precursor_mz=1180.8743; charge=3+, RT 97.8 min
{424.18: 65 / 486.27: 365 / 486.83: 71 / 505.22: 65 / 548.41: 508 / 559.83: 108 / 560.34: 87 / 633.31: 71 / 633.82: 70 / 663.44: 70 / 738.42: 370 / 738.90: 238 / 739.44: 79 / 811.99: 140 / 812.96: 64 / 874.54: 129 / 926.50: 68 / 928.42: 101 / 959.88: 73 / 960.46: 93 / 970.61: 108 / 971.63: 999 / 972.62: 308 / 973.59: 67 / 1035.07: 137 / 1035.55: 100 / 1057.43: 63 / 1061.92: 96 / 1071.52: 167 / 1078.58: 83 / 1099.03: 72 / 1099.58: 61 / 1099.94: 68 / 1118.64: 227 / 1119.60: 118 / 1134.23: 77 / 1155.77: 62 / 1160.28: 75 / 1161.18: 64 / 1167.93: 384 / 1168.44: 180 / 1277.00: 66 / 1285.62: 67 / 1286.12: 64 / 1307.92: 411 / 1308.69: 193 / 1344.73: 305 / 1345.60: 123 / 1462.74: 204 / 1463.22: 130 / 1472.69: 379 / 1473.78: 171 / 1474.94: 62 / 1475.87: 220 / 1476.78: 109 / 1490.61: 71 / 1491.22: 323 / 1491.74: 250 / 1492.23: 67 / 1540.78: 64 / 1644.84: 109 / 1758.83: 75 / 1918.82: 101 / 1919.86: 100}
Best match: [TMTpro]-AQC[Carbamidomethyl]DEYC[Carbamidomethyl]IQGDNC[Carbamidomethyl]FPIM[Oxidation]FPPNDPK[TMTpro]
Conf.: confident, 99%
PTMs: a TMTpro tag on the N-terminus, carbamidomethylation on C3, carbamidomethylation on C7, carbamidomethylation on C13, oxidation on M17 and a TMTpro tag on K24
Formula: C141[13C]14H232N34[15N]4O48S4
Matched intensity: 57%
Bonds covered: 14 of 23
Measured neutral mass: 3539.601 Da
Interpreted peaks: 548.41: y2, 663.44: y3, 874.54: y5, 971.63: y6, 1118.64: y7, 559.83: y7^2, 633.31: y8^2, 1475.87: y10, 738.42: y10^2, 811.99: y11^2, 1035.07: y15^2, 1099.03: y16^2, 1155.77: y17^2, 1071.52: b6, 1344.73: b8, 1472.69: b9, 1644.84: b11, 1758.83: b12, 1918.82: b13, 959.88: b13^2, 1285.62: b18^2, 486.27: y6^2 or b2-H2O, 972.62: y6 M+1, 1119.60: y7 M+1, 1345.60: b8 M+1, 1473.78: b9 M+1, 1476.78: y10 M+1, 1919.86: b13 M+1

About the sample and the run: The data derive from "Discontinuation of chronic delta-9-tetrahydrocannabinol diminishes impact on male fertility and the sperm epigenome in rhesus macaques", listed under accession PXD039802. Sample organism: Macaca mulatta. Experimental condition: run type: fraction series; material: seminal fluid; mixed conditions: pre-THC, moderate THC, heavy THC and post-discontinuation samples plus pooled reference. Digest: trypsin. Mass spectrometer: Orbitrap Fusion. Fragment tolerance: 0.5 m/z.